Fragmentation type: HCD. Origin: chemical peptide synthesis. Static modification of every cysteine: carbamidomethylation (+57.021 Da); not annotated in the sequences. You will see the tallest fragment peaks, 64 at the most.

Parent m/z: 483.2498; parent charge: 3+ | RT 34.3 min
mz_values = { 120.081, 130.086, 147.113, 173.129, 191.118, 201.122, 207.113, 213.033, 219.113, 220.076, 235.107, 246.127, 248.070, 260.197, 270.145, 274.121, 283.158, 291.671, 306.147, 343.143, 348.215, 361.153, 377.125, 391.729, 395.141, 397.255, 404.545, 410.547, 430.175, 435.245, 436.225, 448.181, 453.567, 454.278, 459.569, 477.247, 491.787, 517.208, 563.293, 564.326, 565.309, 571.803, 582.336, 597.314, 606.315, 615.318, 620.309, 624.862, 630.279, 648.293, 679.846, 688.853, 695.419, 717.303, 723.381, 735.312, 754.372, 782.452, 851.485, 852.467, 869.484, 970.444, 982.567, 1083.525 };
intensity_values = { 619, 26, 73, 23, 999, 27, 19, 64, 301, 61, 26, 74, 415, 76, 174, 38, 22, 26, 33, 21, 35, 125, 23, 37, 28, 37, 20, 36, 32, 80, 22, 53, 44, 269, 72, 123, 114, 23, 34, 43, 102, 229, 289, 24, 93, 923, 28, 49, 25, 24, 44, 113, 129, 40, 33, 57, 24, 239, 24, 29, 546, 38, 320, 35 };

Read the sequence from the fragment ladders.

Taking the precursor at m/z 483.2498 with its charge of 3+, we get a neutral mass of 1446.728 Da.

The y series goes from the C-terminus, and its starting value is water plus a proton (19.018):
y1 147.113: +128.095 = K
y2 260.197: +113.084 = L/I
y3 397.255: +137.058 = H
y4 454.278: +57.023 = G
y5 582.336: +128.058 = Q
y6 695.419: +113.083 = L/I
y7 782.452: +87.033 = S
y8 869.484: +87.032 = S
y9 982.567: +113.083 = L/I
The gap from the last y ion to the whole peptide (MH+) is 465.17, which corresponds to a gap, not read here

b-ion ladder, read starting at the N-terminus, from a single proton (1.007):
b2 219.113: +218.106 = a mass that would fit A + F
b3 306.147: +87.034 = S

Joining the ladders at b 306.147 and y 982.567: 160.03 = C(+57.02)

What the steps support is (218.106 Da)SCLSSLQGHLK; they leave the rest open. L = Leu or Ile.

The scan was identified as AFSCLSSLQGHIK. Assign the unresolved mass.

AF weighs 218.106, for the gap of 218.106.
Its calculated mass is 1446.729 Da, and the precursor gives 1446.728.

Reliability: 0.99
Explained peaks: 120.081 (immonium F) | 130.086 (y_1-NH3+) | 147.113 (y_1+) | 173.129 (LS-CO internal) | 191.118 (a_2+) | 201.122 (LS internal) | 207.113 (FS-CO internal) | 219.113 (b_2+) | 220.076 (SC-CO internal) | 235.107 (FS internal) | 246.127 (CL-CO internal) | 248.070 (SC internal) | 260.197 (y_2+) | 274.121 (CL internal) | 283.158 (y_5-NH3++) | 291.671 (y_5++) | 306.147 (b_3+) | 343.143 (SCL-H2O internal) | 348.215 (y_6++) | 361.153 (SCL internal) | 377.125 (FSC-H2O internal) | 391.729 (y_7++) | 395.141 (FSC internal) | 397.255 (y_3+) | 410.547 (y_11+++) | 435.245 (y_8++) | 454.278 (y_4+) | 459.569 (y_12+++) | 477.247 (precursor-H2O+++) | 491.787 (y_9++) | 563.293 (y_10-NH3++) | 565.309 (y_5-NH3+) | 571.803 (y_10++) | 582.336 (y_5+) | 606.315 (y_11-H2O++) | 615.318 (y_11++) | 679.846 (y_12-H2O++) | 688.853 (y_12++) | 695.419 (y_6+) | 735.312 (b_7-H2O+) | 782.452 (y_7+) | 869.484 (y_8+) | 982.567 (y_9+)